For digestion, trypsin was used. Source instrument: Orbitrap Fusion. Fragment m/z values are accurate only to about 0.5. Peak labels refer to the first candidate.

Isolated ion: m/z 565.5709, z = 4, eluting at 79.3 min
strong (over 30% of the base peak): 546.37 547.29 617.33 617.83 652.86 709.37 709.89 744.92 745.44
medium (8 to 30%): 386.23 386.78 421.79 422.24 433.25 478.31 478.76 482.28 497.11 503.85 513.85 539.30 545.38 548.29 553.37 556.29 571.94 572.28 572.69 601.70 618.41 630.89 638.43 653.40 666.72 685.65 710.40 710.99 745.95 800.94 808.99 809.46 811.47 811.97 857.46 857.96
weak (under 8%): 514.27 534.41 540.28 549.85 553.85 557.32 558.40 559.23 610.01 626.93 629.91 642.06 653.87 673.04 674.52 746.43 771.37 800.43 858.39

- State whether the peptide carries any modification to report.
  Yes, the peptide has a TMTpro tag on the N-terminus.

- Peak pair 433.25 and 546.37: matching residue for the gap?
  The match is leucine or isoleucine (L/I): gap 113.12, residue mass 113.08.

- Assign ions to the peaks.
  433.25 (b1); 482.28 (y4); 539.30 (y5); 540.28 (y5 iso1); 546.37 (b2); 547.29 (b2 iso1); 617.33 (y11^2); 630.89 (b9^2); 638.43 (y6); 652.86 (y12^2); 709.89 (y13^2); 744.92 (y14^2); 771.37 (b4); 808.99 (y15^2); 811.47 (b12^2); 857.46 (y16^2)

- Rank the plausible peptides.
  (tmtpro)-QLPQALAPHVDFVGGLHR, probability 99%

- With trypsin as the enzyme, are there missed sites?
  No.

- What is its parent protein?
  Tripeptidyl-peptidase 1 (TPP1, F7BXH4), residues 167 to 184 (other genes whose proteins hold it: 1).

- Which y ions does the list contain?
  y4, y5, y6, y11, y12, y13, y14, y15 and y16.

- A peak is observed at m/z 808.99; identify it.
  m/z 808.99 is due to y15^2, that is, the last 15 residues (QALAPHVDFVGGLHR), charge 2+.